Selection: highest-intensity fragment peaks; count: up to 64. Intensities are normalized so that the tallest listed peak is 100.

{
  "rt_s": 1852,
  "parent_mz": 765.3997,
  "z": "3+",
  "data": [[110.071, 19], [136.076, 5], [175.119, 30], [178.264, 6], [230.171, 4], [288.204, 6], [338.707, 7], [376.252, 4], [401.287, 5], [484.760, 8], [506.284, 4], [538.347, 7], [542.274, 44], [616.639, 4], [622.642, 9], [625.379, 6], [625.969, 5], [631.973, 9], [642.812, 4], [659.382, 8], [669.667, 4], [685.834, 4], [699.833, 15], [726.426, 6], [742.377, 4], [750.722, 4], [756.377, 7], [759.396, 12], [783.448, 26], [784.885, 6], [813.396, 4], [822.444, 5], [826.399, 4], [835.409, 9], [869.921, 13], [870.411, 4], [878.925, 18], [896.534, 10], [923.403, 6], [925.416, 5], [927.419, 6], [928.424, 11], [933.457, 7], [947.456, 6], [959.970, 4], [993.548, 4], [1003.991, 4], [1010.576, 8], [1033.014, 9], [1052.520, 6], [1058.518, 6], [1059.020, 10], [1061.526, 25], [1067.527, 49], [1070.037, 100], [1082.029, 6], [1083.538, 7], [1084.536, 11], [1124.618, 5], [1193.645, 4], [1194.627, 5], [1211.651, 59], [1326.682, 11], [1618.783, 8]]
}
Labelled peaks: 110.071 [imm. H], 136.076 [imm. Y], 175.119 [y1], 288.204 [y2], 338.707 [b4++], 376.252 [b1], 401.287 [y3], 484.760 [b6++], 538.347 [y4], 542.274 [b7++], 625.379 [y5], 642.812 [b9++], 659.382 [b4-NH3], 699.833 [b10++], 726.426 [y6], 756.377 [b11++], 759.396 [prec-H2O+++], 783.448 [y7], 784.885 [b12++], 822.444 [b5-NH3], 826.399 [b13-H2O++], 835.409 [b13++], 869.921 [b14-H2O++], 870.411 [b14-NH3++], 878.925 [b14++], 896.534 [y8], 947.456 [b15++], 959.970 [y17++], 993.548 [y9-NH3], 1003.991 [b16++], 1010.576 [y9], 1083.538 [b7], 1124.618 [y10], 1193.645 [y11-H2O], 1194.627 [y11-NH3], 1211.651 [y11], 1326.682 [y12], 1618.783 [y14]
Ranking:
1) [TMTpro]-AGSRYEDSNNLGTSHLLR - 0.99
Mods: a TMTpro tag on the N-terminus | Calculated monoisotopic mass: 2293.1736 Da | Intensity explained: 56% | Backbone bonds with an ion: 14 of 17 | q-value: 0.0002 | Observed mass: 2293.177 Da

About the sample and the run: The sample analysed here came from Mus musculus. Digested with trypsin. The mass spectrometer used was Orbitrap Fusion Lumos, with HCD as the fragmentation method.